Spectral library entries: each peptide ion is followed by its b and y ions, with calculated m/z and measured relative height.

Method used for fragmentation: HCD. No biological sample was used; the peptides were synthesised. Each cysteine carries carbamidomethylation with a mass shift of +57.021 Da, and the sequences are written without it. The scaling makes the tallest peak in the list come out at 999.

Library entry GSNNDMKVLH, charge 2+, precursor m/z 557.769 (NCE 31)
145.061	90	b2
156.077	999	y1
259.104	30	b3
269.161	240	y2
368.229	230	y3
428.721	90	y7^2
485.742	260	y8^2
496.324	130	y4
529.258	170	y9^2
627.365	180	y5
742.392	190	y6
747.309	50	b7
846.377	130	b8
856.435	150	y7
959.461	260	b9

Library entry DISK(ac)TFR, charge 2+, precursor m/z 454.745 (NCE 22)
175.119	20	y1
229.118	260	b2
316.150	30	b3
322.187	50	y2
340.690	310	y5^2
397.232	30	y6^2
423.235	140	y3
593.341	100	y4
680.373	999	y5

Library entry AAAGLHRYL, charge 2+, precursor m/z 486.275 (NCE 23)
132.102	100	y1
136.074	40	immonium Y
143.081	210	b2
214.119	50	b3
271.140	110	b4
295.165	70	y2
339.196	80	b7^2
379.719	260	y6^2
384.224	80	b5
415.238	999	y7^2
420.727	280	b8^2
450.756	340	y8^2
451.266	270	y3
521.283	100	b6
588.325	599	y4
677.384	80	b7
701.409	110	y5
758.431	310	y6
829.468	380	y7

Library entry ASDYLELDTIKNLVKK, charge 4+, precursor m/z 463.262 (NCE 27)
147.113	170	y1
159.076	230	b2
274.103	120	b3
275.208	50	y2
315.215	30	y8^3
353.557	40	y9^3
374.276	20	y3
391.252	80	y10^3
421.795	50	y7^2
434.266	30	y11^3
437.167	100	b4
471.961	130	y12^3
472.319	200	y8^2
526.315	210	y13^3
529.832	420	y9^2
550.251	70	b5
564.657	70	y14^3
586.374	579	y10^2
593.668	70	y15^3
650.895	999	y11^2
679.293	60	b6
707.437	959	y12^2
729.498	30	y6
788.969	270	y13^2
846.483	30	y14^2

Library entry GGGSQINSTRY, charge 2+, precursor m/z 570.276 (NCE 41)
115.050	210	b2
172.072	200	b3
182.081	90	y1
259.104	60	b4
338.182	120	y2
439.230	120	y3
526.262	330	y4
640.305	999	y5
753.389	809	y6
881.448	180	y7

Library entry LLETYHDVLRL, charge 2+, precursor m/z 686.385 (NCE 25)
132.102	30	y1
227.175	569	b2
288.203	140	y2
356.218	200	b3
376.724	100	y6^2
401.287	90	y3
457.266	140	b4
458.256	120	y7^2
500.355	180	y4
508.780	420	y8^2
573.301	939	y9^2
615.382	370	y5
620.329	130	b5
620.838	420	b10^2
629.843	999	y10^2
752.441	739	y6
757.388	150	b6
872.415	140	b7
915.505	410	y7
971.483	100	b8
1016.552	400	y8
1084.567	60	b9
1145.595	549	y9